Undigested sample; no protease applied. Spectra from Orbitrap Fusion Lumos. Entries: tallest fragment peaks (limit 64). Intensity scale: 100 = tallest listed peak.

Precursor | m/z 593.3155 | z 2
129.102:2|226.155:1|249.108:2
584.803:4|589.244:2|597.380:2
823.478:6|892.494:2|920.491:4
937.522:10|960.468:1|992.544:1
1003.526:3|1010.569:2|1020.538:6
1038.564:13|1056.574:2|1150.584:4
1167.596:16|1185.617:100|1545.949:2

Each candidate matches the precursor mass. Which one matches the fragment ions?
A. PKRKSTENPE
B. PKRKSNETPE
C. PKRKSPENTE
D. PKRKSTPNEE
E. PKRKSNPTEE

Option C, PKRKSPENTE. Matched b and y fragment ions: 5 for A, 5 for B, 8 for C, 5 for D and 5 for E.

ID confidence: very strong, 99%
Annotation:
- y_2, 249.108
- y_5, 589.244
- y_8, 960.468
- b_2, 226.155
- b_5, 597.380
- b_7, 823.478
- b_8, 937.522
- b_9, 1038.564
- b_8-NH3, 920.491
- a_9, 1010.569
- p-NH3++, 584.803
- p, 1185.617